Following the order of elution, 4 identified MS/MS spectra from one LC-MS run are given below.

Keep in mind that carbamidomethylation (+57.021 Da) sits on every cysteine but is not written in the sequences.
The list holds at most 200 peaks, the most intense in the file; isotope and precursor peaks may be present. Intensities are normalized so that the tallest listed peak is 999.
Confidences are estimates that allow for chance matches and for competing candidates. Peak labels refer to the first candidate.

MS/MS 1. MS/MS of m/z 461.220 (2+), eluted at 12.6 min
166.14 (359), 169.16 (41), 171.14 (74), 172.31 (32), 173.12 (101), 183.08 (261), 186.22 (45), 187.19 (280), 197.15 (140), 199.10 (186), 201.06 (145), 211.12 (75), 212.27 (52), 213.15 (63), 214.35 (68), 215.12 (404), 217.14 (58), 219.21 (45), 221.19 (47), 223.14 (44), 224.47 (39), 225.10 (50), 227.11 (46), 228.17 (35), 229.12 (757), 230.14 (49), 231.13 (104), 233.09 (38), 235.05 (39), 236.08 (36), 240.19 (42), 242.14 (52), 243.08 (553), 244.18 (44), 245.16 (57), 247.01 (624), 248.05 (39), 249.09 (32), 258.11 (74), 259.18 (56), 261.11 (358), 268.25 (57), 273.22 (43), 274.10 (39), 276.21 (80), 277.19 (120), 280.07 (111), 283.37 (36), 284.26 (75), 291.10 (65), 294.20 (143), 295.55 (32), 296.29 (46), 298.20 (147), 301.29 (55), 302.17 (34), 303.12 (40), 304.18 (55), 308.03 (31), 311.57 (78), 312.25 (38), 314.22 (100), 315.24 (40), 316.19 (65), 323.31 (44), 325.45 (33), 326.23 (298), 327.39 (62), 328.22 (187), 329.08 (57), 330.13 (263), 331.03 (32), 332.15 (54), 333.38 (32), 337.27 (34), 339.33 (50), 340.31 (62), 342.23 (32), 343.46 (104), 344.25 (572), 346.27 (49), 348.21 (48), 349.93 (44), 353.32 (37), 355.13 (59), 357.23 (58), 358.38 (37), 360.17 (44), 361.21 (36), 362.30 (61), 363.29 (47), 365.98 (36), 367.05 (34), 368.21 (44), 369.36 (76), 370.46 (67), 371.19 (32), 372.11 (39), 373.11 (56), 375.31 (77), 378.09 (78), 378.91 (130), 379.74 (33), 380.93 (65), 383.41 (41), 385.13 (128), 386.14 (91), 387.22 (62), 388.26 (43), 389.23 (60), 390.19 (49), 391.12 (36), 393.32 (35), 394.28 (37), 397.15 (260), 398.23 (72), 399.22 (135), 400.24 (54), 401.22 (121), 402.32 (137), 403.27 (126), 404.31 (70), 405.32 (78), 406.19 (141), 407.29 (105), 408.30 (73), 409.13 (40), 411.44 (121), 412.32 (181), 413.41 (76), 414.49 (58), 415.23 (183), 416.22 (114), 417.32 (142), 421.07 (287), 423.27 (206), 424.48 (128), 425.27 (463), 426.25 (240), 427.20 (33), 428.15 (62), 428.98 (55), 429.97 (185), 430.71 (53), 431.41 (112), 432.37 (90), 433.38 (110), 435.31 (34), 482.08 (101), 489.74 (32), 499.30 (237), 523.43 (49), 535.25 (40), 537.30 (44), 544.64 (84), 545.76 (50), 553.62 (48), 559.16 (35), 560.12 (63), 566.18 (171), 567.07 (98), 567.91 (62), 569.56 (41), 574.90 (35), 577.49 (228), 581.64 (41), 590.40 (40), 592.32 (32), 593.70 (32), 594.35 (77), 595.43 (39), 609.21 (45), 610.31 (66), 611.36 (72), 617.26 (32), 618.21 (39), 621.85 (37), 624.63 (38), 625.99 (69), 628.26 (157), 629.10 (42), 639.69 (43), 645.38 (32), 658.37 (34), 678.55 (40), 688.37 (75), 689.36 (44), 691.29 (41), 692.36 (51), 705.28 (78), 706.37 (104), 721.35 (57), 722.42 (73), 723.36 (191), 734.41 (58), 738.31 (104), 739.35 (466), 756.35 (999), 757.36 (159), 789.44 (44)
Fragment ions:
mz,ion
166.14,y1
171.14,a2
199.10,b2
277.19,y2-NH3
294.20,y2
328.22,b3
406.19,y3-NH3
423.27,y3
499.30,b5
537.30,y4
628.26,b6
629.10,b6 13C
723.36,y6
739.35,b7-NH3
756.35,b7
757.36,b7 13C
Top hit: VVEGNEQF, probability 99%

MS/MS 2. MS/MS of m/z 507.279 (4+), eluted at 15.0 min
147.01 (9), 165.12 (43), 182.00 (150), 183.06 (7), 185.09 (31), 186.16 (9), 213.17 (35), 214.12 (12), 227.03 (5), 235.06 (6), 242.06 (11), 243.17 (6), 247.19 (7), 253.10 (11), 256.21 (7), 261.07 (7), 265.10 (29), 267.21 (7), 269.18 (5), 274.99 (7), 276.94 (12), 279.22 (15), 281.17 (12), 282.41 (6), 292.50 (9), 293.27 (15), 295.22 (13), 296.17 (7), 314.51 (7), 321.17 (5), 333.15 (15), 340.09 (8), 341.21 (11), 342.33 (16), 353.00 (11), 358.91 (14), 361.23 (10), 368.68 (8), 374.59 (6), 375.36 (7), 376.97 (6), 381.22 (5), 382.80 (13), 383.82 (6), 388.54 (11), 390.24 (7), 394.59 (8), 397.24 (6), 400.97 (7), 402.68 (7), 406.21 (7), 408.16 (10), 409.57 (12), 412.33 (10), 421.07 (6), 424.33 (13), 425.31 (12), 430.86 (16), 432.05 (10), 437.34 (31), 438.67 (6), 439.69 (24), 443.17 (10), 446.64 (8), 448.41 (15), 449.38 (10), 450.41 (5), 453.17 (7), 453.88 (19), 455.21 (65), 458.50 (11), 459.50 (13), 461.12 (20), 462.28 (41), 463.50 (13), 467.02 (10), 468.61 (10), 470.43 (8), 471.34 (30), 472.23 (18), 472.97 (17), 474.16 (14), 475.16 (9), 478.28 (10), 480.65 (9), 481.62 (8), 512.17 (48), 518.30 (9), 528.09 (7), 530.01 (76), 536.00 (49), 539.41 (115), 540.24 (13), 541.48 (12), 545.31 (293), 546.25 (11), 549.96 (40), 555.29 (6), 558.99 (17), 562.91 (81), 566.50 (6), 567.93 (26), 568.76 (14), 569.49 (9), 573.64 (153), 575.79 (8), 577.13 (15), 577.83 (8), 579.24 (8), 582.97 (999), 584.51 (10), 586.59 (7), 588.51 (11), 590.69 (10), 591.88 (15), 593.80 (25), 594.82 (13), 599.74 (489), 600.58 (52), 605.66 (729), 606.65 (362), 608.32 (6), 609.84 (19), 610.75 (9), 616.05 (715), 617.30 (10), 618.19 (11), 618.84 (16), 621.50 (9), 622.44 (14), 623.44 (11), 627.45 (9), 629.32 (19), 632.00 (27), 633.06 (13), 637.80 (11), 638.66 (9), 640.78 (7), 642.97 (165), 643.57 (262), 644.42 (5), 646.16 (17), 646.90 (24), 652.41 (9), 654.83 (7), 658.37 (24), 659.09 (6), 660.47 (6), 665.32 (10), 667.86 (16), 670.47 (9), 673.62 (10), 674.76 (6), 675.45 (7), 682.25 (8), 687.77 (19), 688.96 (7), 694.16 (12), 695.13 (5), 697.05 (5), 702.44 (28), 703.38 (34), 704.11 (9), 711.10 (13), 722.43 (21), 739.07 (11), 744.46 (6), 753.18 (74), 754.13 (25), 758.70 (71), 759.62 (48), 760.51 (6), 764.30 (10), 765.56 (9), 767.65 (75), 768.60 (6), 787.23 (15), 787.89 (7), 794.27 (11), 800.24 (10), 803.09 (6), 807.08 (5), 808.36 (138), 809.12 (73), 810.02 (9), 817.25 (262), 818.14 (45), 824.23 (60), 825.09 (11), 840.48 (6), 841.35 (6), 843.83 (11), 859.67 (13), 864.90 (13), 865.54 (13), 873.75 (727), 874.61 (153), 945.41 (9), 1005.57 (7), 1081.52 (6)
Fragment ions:
mz,ion
182.00,y1
185.09,a2
213.17,b2
530.01,y8++
545.31,b14+++
562.91,y14+++
582.97,b15+++
593.80,y10++
605.66,y15+++
616.05,b16+++
642.97,y16+++
658.37,y11++
722.43,y12++
808.36,y6
817.25,b14++
873.75,b15++
Top hit: VLQIEKEGAIHREELVY, probability 99%

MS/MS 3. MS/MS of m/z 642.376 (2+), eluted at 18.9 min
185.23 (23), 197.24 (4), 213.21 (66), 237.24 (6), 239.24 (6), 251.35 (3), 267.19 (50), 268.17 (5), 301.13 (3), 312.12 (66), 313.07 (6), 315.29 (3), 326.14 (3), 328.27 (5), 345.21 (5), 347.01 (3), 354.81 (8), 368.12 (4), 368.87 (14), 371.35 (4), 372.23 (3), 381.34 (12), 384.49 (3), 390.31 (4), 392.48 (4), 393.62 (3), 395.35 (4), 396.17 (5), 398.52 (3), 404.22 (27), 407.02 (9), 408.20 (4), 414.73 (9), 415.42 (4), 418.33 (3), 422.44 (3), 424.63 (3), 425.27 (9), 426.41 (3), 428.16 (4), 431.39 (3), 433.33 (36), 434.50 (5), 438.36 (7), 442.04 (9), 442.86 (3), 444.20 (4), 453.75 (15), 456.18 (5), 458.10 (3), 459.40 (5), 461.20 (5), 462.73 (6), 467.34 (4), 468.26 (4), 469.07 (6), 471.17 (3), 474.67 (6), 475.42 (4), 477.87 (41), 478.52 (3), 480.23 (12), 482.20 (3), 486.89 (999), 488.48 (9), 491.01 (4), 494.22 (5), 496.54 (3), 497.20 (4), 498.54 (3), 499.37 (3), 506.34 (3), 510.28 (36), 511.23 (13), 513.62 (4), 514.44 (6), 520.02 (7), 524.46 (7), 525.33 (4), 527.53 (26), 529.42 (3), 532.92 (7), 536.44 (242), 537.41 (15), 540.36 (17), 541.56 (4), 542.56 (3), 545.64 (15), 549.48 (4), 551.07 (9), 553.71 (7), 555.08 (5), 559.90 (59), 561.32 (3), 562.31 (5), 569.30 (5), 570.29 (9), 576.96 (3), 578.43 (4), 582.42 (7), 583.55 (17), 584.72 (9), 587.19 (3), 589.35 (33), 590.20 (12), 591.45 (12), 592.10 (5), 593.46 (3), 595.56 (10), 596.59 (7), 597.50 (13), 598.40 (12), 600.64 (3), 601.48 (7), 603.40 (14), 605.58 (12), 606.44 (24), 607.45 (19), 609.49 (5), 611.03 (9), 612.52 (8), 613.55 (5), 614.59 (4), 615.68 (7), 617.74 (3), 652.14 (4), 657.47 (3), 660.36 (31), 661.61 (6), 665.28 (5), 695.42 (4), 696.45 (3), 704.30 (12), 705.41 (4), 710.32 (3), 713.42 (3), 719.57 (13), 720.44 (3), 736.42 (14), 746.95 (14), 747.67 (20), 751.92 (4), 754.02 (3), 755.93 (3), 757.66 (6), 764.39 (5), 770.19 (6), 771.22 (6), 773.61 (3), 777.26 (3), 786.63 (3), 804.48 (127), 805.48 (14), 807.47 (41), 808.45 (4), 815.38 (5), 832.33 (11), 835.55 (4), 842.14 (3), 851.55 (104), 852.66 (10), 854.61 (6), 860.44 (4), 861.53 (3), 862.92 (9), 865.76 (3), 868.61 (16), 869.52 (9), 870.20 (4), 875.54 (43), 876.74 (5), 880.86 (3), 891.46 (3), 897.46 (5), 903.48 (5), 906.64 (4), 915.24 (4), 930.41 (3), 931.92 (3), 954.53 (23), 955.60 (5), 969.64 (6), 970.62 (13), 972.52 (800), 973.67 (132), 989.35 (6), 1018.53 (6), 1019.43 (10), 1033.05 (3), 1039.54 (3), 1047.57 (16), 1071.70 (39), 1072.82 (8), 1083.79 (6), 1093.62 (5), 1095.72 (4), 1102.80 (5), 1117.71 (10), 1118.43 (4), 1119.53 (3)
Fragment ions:
mz,ion
185.23,a2
213.21,b2
312.12,b3
433.33,y4
434.50,y4 13C
477.87,y10-H2O++
486.89,y10++
527.53,y11-H2O++
536.44,y11++
559.90,b12++
589.35,y5
590.20,y5 13C
606.44,b7-H2O
660.36,y6
804.48,y8
805.48,y8 13C
851.55,b9
852.66,b9 13C
875.54,y9
954.53,y10-H2O
955.60,y10-H2O 13C
972.52,y10
973.67,y10 13C
1071.70,y11
1072.82,y11 13C
Top hit: VLVPAGSARPVAF, probability 99%

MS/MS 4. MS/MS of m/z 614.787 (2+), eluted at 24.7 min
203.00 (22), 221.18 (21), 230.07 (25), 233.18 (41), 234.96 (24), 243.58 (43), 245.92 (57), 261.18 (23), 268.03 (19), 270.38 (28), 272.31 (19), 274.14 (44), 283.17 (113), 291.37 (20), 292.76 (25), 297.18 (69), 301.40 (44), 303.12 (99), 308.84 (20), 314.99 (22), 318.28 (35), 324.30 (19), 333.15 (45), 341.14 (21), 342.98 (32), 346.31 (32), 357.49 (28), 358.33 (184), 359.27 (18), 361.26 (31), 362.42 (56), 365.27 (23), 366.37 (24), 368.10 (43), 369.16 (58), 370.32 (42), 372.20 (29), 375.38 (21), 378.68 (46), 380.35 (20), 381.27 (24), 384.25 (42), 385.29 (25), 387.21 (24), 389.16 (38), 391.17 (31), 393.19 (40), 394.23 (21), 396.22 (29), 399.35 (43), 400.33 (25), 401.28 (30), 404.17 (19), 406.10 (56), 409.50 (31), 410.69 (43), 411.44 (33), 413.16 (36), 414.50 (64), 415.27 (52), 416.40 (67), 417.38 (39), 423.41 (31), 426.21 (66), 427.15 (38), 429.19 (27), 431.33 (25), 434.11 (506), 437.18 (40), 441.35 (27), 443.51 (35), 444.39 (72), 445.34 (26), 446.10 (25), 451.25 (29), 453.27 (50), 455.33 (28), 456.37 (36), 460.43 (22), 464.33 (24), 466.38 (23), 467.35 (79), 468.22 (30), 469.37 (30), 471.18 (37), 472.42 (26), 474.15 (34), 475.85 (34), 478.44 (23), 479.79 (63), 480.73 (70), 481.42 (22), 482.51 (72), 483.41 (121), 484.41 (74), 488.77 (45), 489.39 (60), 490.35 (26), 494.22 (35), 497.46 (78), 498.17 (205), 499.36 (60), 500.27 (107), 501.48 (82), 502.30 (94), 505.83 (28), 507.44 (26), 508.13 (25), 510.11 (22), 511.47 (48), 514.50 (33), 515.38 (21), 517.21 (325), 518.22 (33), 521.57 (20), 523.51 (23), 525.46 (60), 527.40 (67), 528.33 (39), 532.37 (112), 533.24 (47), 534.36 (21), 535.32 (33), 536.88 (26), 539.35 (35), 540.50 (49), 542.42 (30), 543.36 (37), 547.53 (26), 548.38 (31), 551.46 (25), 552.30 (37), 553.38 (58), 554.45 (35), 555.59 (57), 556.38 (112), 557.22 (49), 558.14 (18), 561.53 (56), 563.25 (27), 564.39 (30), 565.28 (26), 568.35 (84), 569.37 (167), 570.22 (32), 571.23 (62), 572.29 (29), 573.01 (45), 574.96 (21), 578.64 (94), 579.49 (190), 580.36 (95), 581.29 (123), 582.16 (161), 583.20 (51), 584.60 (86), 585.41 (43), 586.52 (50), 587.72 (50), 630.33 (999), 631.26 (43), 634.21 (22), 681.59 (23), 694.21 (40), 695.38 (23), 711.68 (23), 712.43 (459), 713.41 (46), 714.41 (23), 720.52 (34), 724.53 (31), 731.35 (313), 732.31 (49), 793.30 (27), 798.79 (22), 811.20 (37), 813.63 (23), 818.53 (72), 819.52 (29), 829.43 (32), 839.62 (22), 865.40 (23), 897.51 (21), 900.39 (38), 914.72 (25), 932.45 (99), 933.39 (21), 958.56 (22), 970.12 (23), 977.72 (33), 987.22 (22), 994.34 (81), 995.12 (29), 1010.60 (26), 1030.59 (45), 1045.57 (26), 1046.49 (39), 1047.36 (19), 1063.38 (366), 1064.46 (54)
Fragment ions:
mz,ion
297.18,y2
389.16,b4
498.17,y4
499.36,y4 13C
500.27,b5-NH3
517.21,b5
518.22,b5 13C
581.29,y5-H2O
582.16,y5-NH3
583.20,y5-NH3 13C
630.33,b6
631.26,b6 13C
712.43,y6
731.35,b7
732.31,b7 13C
932.45,b9
933.39,b9 13C
994.34,y9
1046.49,b10-NH3
1047.36,b10-NH3 13C
1063.38,b10
1064.46,b10 13C
Top hit: AYPGQITSNMF, probability 99%

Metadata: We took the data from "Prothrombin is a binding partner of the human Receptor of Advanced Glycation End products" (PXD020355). Organism: Homo sapiens. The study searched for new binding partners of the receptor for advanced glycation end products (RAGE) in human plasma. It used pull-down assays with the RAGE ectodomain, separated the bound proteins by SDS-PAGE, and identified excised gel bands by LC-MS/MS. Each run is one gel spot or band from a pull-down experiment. Sample details: material: plasma; extract: pull-down eluate, SDS-PAGE gel band, trypsin and chymotrypsin in-gel digest; fraction: gel spot 18. Proteins were cut into peptides with chymotrypsin. Spectra were acquired by CID fragmentation; the instrument was LTQ Orbitrap. The fragment scans are low resolution (about ±0.5 m/z).